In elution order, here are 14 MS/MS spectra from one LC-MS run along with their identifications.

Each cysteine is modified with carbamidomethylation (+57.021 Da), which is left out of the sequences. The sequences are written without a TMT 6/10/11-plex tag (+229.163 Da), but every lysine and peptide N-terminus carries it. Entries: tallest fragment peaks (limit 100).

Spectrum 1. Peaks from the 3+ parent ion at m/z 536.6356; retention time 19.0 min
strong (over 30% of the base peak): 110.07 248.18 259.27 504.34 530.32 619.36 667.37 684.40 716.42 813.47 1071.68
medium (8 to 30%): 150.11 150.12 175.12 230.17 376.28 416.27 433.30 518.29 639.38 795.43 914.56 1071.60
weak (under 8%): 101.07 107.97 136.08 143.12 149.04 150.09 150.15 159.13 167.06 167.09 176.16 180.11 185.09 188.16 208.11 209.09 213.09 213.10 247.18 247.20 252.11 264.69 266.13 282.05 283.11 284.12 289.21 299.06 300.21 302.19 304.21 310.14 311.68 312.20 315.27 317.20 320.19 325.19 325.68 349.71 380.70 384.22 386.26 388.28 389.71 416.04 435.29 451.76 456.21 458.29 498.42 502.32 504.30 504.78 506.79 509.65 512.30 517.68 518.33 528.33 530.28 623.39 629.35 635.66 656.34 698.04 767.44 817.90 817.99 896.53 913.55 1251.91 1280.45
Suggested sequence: SVNHQPPDAGK
Confidence in the match: 99%
Matched intensity: 53%; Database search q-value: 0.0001
Assignments: 813.47 y6 | 716.42 y5 | 530.32 b3 | 667.37 b4 | 504.34 y3 | 110.07 imm H | 619.36 y4 | 230.17 cleaved tag | 795.43 b5 | 639.38 a4 | 433.30 y2 | 416.27 b2 | 376.28 y1 | 502.32 a3 | 213.09 PD internal | 767.44 a5 | 317.20 b1 | 101.07 imm Q | 389.71 b5-NH3^2+ | 349.71 y5-H2O^2+ | 388.28 a2 | 185.09 PD-CO internal | 512.30 b3-H2O | 310.14 PPD internal | 284.12 PDA internal | 266.13 HQ internal | 325.19 b4-H2O^2+ | 325.68 b4-NH3^2+ | 252.11 NH internal | 289.21 a1

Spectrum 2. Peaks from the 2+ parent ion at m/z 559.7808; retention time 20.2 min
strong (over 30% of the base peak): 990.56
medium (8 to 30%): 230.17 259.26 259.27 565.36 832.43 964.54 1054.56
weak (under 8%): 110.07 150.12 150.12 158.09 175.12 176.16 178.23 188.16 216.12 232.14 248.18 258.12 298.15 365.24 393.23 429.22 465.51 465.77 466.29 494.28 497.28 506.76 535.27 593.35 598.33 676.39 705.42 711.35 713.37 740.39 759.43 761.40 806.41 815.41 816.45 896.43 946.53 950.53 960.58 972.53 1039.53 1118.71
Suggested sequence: YTVM[Oxidation]M[Oxidation]GR
Confidence in the match: 90%
Matched intensity: 19%; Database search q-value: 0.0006
Assignments: 565.36 a3 | 230.17 cleaved tag | 593.35 b3 | 494.28 b2 | 676.39 b4-CH4SO | 365.24 a1 | 393.23 b1 | 175.12 y1 | 158.09 y1-NH3 | 232.14 y2 | 466.29 a2 | 740.39 b4

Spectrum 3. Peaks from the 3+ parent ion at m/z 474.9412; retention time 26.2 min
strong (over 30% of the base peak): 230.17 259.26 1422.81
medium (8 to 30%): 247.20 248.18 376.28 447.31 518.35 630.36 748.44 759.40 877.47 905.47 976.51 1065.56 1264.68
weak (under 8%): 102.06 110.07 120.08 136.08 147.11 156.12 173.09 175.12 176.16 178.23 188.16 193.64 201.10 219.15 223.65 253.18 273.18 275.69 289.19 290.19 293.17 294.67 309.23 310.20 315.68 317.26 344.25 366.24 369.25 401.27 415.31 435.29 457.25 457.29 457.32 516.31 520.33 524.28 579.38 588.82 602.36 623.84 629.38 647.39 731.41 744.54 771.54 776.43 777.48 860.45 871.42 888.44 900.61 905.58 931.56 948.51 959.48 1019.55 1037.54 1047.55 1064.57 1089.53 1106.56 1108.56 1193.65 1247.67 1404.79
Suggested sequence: RFNEEAAK
Confidence in the match: 98%
Matched intensity: 40%; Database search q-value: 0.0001
Assignments: 1422.81 precursor | 230.17 cleaved tag | 905.47 b5 | 376.28 y1 | 447.31 y2 | 877.47 a5 | 518.35 y3 | 630.36 b3-NH3 | 976.51 b6 | 759.40 b4-NH3 | 776.43 b4 | 1019.55 y7-H2O | 516.31 b2-NH3 | 888.44 b5-NH3 | 102.06 imm E | 959.48 b6-NH3 | 1047.55 b7 | 524.28 b7^2+ | 120.08 imm F | 193.64 b1^2+ | 315.68 b3-NH3^2+ | 629.38 y4-H2O | 1037.54 y7 | 948.51 a6

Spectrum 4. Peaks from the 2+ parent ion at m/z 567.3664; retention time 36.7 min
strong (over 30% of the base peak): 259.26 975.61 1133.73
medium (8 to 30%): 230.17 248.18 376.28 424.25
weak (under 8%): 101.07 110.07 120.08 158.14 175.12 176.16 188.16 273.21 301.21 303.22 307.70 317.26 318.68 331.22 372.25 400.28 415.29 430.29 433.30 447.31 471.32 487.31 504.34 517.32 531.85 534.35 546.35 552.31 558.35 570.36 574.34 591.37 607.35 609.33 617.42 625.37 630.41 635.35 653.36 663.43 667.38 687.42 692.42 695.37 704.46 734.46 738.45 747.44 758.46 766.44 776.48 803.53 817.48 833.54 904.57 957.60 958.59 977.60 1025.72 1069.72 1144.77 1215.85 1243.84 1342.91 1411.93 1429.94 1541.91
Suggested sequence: TVSIAGK
Confidence in the match: 90%
Matched intensity: 29%; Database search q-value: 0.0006
Assignments: 1133.73 precursor | 230.17 cleaved tag | 376.28 y1 | 433.30 y2 | 517.32 b3 | 504.34 y3 | 487.31 y3-NH3 | 803.53 y6 | 331.22 b1 | 704.46 y5 | 630.41 b4 | 617.42 y4 | 430.29 b2 | 758.46 b6 | 303.22 a1

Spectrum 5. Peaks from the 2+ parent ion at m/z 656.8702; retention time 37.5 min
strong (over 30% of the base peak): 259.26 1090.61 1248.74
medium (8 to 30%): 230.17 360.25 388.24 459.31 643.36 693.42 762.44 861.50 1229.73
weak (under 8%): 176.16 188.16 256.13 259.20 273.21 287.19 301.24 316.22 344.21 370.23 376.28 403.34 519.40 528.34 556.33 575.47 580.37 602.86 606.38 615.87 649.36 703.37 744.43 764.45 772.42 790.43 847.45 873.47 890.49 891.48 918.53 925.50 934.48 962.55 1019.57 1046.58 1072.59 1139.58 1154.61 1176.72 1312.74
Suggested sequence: GTPASFM[Oxidation]K
Confidence in the match: 90%
Matched intensity: 37%; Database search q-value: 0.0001
Assignments: 861.50 y6-CH4SO | 762.44 a6 | 230.17 cleaved tag | 388.24 b2 | 360.25 a2 | 643.36 b5 | 459.31 y2-CH4SO | 693.42 y4-CH4SO | 287.19 b1 | 376.28 y1 | 1312.74 precursor | 556.33 b4 | 790.43 b6 | 606.38 y3-CH4SO | 764.45 y5-CH4SO | 528.34 a4 | 873.47 b7-CH4SO | 962.55 y7-CH4SO | 259.20 a1 | 925.50 y6 | 772.42 b6-H2O | 370.23 b2-H2O

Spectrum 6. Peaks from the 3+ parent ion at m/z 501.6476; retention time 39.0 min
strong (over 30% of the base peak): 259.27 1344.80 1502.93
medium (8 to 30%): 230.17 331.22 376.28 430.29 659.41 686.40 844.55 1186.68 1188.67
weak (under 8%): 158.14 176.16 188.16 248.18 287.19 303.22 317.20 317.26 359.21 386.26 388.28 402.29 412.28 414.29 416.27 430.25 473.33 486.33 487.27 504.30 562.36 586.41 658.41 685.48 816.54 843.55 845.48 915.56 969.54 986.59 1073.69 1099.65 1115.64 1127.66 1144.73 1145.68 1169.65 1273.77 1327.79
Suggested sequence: EAGKPWK
Confidence in the match: 90%
Matched intensity: 34%; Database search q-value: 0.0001
Assignments: 1502.93 precursor | 230.17 cleaved tag | 659.41 y3 | 331.22 a1 | 376.28 y1 | 1144.73 y6 | 359.21 b1 | 1073.69 y5 | 562.36 y2 | 430.25 b2 | 487.27 b3 | 1127.66 b6

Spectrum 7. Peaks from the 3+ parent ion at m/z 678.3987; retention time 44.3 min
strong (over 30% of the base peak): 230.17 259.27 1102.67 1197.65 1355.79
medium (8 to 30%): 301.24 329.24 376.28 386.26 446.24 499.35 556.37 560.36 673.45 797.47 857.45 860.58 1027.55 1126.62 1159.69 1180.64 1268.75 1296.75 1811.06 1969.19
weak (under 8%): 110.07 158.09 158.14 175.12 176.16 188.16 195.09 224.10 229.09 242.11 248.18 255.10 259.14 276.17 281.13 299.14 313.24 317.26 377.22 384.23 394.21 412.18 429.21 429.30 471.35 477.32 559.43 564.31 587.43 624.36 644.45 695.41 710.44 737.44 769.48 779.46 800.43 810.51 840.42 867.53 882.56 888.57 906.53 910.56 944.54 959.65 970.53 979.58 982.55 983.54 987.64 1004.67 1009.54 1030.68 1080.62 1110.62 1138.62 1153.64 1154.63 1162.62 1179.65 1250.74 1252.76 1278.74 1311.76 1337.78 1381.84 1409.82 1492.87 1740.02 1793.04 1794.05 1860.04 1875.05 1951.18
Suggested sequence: KGPFVDGHLM[Oxidation]TK
Confidence in the match: 90%
Matched intensity: 30%; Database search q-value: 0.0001
Assignments: 230.17 cleaved tag | 1102.67 b6 | 1268.75 a8 | 1296.75 b8 | 1159.69 b7 | 560.36 y3-CH4SO | 860.58 a4 | 673.45 y4-CH4SO | 376.28 y1 | 888.57 b4 | 959.65 a5 | 477.32 y2 | 110.07 imm H | 867.53 y6-CH4SO | 987.64 b5 | 587.43 b1 | 1409.82 b9 | 1381.84 a9 | 644.45 b2 | 624.36 y3 | 559.43 a1 | 737.44 y4 | 1492.87 b10-CH4SO | 982.55 y7-CH4SO | 1278.74 b8-H2O | 810.51 y5-CH4SO

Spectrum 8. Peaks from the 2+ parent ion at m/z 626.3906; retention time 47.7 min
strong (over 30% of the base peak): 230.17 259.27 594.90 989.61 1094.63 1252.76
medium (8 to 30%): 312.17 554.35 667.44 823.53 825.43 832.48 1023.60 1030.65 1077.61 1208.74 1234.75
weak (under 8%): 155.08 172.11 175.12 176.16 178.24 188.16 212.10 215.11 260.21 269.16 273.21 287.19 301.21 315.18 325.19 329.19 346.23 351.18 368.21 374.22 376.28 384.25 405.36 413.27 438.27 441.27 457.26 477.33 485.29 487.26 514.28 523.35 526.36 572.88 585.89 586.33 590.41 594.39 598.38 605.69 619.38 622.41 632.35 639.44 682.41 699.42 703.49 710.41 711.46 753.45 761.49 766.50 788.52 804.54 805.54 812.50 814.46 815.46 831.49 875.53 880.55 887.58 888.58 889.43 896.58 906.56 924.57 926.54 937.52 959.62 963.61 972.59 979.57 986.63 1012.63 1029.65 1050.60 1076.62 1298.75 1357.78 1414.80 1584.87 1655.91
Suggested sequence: AM[Oxidation]TLLTK
Confidence in the match: 90%
Matched intensity: 11%; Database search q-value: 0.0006
Assignments: 230.17 cleaved tag | 376.28 y1 | 703.49 y4 | 273.21 a1 | 477.33 y2 | 301.21 b1 | 594.39 precursor-CH4SO^2+ | 590.41 y3 | 598.38 b4-CH4SO | 711.46 b5-CH4SO | 485.29 b3-CH4SO | 384.25 b2-CH4SO | 887.58 y6-CH4SO | 804.54 y5

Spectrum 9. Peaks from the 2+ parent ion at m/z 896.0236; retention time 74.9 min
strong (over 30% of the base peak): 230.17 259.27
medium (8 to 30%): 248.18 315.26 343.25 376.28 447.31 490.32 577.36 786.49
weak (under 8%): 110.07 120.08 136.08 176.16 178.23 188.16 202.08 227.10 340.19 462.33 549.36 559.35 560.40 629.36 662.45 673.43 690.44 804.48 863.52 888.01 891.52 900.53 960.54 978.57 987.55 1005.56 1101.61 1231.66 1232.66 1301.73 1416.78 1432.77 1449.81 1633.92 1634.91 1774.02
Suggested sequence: IFSLNSNPELAK
Confidence in the match: 99%
Matched intensity: 53%; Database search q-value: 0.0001
Assignments: 230.17 cleaved tag | 786.49 y5 | 376.28 y1 | 343.25 b1 | 315.26 a1 | 577.36 b3 | 447.31 y2 | 490.32 b2 | 560.40 y3 | 690.44 b4 | 804.48 b5 | 1005.56 b7 | 891.52 b6 | 549.36 a3 | 559.35 b3-H2O | 462.33 a2 | 662.45 a4 | 863.52 a6 | 900.53 y6 | 340.19 PEL internal | 1101.61 y8 | 1301.73 y10 | 1232.66 b9 isotope | 120.08 imm F | 1231.66 b9

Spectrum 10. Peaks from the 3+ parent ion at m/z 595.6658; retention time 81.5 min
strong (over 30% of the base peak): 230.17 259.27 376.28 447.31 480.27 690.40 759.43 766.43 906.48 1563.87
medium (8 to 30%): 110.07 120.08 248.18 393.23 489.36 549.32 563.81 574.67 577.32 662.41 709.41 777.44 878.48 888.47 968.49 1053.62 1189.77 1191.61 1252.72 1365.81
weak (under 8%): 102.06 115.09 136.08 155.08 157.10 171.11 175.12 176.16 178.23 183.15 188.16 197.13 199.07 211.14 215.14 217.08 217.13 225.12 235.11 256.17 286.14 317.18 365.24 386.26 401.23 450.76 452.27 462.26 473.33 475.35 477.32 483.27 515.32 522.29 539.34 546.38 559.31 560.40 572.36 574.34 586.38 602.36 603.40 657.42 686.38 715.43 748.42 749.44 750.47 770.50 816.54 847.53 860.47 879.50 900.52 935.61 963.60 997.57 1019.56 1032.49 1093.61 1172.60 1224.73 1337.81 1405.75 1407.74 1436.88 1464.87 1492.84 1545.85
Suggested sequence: YSPISELGDFAK
Confidence in the match: 99%
Matched intensity: 55%; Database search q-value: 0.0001
Assignments: 376.28 y1 | 906.48 b6 | 447.31 y2 | 480.27 b2 | 230.17 cleaved tag | 766.43 y5 | 690.40 b4 | 759.43 b5-H2O | 777.44 b5 | 120.08 imm F | 549.32 a3 | 662.41 a4 | 709.41 y4 | 878.48 a6 | 393.23 b1 | 1191.61 b9 | 577.32 b3 | 888.47 b6-H2O | 102.06 imm E | 462.26 b2-H2O | 136.08 imm Y | 217.08 SE internal | 286.14 LGD internal | 452.27 a2 | 199.07 SE-H2O internal | 748.42 y5-H2O | 183.15 PI-CO internal | 749.44 a5 | 1019.56 b7 | 365.24 a1 | 211.14 PI internal | 559.31 b3-H2O | 171.11 LG internal

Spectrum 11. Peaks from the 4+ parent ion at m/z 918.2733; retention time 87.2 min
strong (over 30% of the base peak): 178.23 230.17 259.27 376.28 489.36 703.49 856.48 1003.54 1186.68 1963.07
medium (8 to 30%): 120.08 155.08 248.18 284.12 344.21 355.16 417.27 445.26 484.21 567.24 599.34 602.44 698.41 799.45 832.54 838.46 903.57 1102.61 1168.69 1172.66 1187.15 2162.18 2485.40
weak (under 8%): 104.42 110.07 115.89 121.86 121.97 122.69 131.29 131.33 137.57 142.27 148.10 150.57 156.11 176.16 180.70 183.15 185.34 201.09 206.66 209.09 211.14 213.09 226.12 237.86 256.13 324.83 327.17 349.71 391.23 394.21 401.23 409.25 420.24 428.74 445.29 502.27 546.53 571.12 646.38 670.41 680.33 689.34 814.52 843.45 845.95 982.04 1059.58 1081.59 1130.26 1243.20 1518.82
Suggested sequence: NTPGVTGFVGSAGSGSKPTPLLPGEAETILK
Confidence in the match: 99%
Matched intensity: 64%; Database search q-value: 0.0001
Assignments: 489.36 y2 | 1186.68 y9 | 1963.07 b17 | 376.28 y1 | 230.17 cleaved tag | 856.48 b7 | 1003.54 b8 | 703.49 y4 | 284.12 PGE internal | 698.41 b5 | 120.08 imm F | 838.46 b7-H2O | 445.26 b2 | 602.44 y3 | 903.57 y6 | 344.21 b1 | 155.08 PG internal | 599.34 b4 | 355.16 PGEA internal | 799.45 b6 | 417.27 a2 | 484.21 PGEAE internal | 1102.61 b9 | 832.54 y5 | 1168.69 y9-H2O | 183.15 PL-CO internal | 982.04 b17^2+ | 211.14 PL internal | 409.25 PTPL internal | 814.52 y5-H2O | 670.41 a5 | 256.13 TPG internal | 201.09 EA internal

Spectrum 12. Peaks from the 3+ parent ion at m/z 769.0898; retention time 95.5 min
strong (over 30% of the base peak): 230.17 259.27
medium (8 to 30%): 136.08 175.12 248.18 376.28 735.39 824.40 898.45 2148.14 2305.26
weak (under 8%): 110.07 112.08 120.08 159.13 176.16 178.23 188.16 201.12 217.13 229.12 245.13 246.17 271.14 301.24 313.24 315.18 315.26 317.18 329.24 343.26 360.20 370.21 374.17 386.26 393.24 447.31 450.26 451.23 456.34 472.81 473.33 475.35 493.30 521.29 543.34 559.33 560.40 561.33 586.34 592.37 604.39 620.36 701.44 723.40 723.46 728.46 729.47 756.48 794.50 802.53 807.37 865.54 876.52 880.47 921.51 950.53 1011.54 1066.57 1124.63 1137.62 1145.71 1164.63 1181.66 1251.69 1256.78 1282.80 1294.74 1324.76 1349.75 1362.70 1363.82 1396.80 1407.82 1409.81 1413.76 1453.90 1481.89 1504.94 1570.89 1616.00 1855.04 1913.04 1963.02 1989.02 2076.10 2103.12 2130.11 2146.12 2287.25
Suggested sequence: YGAVDYLIKPFEFER
Confidence in the match: 99%
Matched intensity: 39%; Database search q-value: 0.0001
Assignments: 230.17 cleaved tag | 2305.26 precursor | 735.39 b5 | 824.40 y6 | 175.12 y1 | 898.45 b6 | 136.08 imm Y | 1181.66 y7 | 1481.89 b9 | 521.29 b3 | 1011.54 b7 | 120.08 imm F | 1570.89 y10 | 1124.63 b8 | 451.23 y3 | 1855.04 b12 | 1913.04 y14 | 620.36 b4 | 393.24 b1 | 450.26 b2 | 1294.74 y8 | 374.17 PFE internal | 493.30 a3 | 1407.82 y9 | 592.37 a4 | 1164.63 y7-NH3 | 807.37 y6-NH3

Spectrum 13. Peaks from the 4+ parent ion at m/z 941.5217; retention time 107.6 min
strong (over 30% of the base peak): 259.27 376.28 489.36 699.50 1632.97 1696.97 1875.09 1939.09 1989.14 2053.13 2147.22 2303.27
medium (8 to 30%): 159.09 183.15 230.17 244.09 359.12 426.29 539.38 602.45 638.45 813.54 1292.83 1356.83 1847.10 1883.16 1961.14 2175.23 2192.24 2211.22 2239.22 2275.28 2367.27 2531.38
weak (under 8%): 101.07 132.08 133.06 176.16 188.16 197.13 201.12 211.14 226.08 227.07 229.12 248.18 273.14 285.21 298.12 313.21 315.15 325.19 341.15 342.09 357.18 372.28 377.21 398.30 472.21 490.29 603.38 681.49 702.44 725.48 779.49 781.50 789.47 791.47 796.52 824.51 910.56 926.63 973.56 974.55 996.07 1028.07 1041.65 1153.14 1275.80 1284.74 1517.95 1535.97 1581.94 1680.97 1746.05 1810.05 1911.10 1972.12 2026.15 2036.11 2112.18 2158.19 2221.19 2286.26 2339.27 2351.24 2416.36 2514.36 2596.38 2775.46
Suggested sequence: M[Oxidation]IIVSGQLLRPQDIENWQIDQNLNPLLK
Confidence in the match: 90%
Matched intensity: 76%; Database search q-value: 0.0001
Assignments: 699.50 y4 | 2053.13 b16 | 1989.14 b16-CH4SO | 376.28 y1 | 489.36 y2 | 1632.97 b13-CH4SO | 1875.09 b15-CH4SO | 1939.09 b15 | 2303.27 b18-CH4SO | 1696.97 b13 | 2175.23 b17-CH4SO | 2239.22 b17 | 230.17 cleaved tag | 159.09 imm W | 813.54 y5 | 2367.27 b18 | 2211.22 a17 | 1292.83 b10-CH4SO | 602.45 y3 | 1356.83 b10 | 2531.38 b20-CH4SO | 539.38 b3-CH4SO | 244.09 QD internal | 426.29 b2-CH4SO | 638.45 b4-CH4SO | 183.15 PL-CO internal | 1746.05 b14-CH4SO | 702.44 b4 | 603.38 b3 | 1810.05 b14 | 377.21 b1 | 1911.10 a15 | 926.63 y6 | 490.29 b2 | 2036.11 b16-NH3 | 974.55 b7 | 211.14 PL internal | 1581.94 b12 | 2416.36 b19-CH4SO | 2339.27 a18 | 910.56 b7-CH4SO | 472.21 DIEN internal | 1517.95 b12-CH4SO | 101.07 imm Q | 341.15 PQD internal | 357.18 QDI internal | 315.15 WQ internal | 2221.19 b17-H2O | 725.48 b5-CH4SO | 201.12 DI-CO internal | 789.47 b5 | 229.12 DI internal | 325.19 LNP internal | 796.52 y5-NH3 | 681.49 y4-H2O | 791.47 b12^2+

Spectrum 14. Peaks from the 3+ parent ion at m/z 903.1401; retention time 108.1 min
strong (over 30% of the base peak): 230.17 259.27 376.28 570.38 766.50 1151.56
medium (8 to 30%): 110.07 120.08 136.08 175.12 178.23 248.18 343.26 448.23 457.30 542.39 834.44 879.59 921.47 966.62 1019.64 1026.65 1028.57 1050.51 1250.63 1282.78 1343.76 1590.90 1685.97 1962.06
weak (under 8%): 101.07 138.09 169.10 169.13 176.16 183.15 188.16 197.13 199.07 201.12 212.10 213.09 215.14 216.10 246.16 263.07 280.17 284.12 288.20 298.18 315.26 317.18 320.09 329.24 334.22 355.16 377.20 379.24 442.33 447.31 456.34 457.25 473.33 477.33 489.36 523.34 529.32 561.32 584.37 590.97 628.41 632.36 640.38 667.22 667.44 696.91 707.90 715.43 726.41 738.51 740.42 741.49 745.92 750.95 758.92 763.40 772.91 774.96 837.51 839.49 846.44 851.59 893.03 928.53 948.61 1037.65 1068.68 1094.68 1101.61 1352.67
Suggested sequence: LNIPVISAGM[Oxidation]DTVTESAMAIAMAR
Confidence in the match: 99%
Matched intensity: 46%; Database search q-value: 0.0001
Assignments: 570.38 b3 | 766.50 b5 | 230.17 cleaved tag | 1151.56 y11 | 879.59 b6 | 457.30 b2 | 921.47 y9 | 542.39 a3 | 175.12 y1 | 1050.51 y10 | 1250.63 y12 | 834.44 y8 | 966.62 b7 | 343.26 b1 | 1019.64 b8-H2O | 448.23 y4 | 1094.68 b9 | 948.61 b7-H2O | 738.51 a5 | 632.36 y6 | 315.26 a1 | 667.44 b4 | 216.10 SAG internal | 763.40 y7 | 561.32 y5 | 320.09 GM[Oxidation]D internal | 1037.65 b8 | 246.16 y2 | 851.59 a6 | 377.20 y3

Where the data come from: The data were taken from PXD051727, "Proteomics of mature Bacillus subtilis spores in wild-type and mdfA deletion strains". Organism of origin: Bacillus subtilis PY79. Cleaved with trypsin. The instrument used was Orbitrap Fusion.